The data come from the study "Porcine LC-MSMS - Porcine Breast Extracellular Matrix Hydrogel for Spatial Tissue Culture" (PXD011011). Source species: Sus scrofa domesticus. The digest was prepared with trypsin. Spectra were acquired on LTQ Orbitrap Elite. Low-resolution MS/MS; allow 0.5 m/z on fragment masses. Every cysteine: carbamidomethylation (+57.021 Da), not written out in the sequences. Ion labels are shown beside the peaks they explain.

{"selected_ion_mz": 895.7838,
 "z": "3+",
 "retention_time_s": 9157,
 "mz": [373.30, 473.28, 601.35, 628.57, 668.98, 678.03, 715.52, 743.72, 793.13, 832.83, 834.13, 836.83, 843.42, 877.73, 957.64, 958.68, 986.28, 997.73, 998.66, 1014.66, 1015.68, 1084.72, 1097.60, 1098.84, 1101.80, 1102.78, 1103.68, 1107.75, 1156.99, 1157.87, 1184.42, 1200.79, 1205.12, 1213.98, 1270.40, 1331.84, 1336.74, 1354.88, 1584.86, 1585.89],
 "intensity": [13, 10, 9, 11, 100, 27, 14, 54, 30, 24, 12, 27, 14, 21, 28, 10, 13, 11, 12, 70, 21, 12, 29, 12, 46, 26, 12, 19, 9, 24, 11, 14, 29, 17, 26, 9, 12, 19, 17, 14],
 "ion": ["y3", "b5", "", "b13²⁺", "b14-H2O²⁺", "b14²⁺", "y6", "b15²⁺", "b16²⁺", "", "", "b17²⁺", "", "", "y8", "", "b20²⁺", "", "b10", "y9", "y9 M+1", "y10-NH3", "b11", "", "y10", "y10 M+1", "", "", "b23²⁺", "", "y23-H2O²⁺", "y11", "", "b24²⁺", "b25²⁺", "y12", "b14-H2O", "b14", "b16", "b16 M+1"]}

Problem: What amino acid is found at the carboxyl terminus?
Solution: Lysine, symbol K.

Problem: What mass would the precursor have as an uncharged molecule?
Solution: Take the m/z, subtract 1.00728, multiply what remains by 3, and you get 2684.330 Da.

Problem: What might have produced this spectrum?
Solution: TAQGDPAEEVVGTVMVSGNQNDLLLK - 99%

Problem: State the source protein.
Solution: Collagen alpha-1(XIV) chain (A0A480LFD9), residues 790 to 815 (other genes whose proteins hold it: 26).

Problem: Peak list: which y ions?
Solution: y3, y6, y8, y9, y10, y11 and y12.

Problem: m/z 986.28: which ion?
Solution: The ion at m/z 986.28 is b20²⁺, corresponding to the first 20 residues (TAQGDPAEEVVGTVMVSGNQ), charge 2+.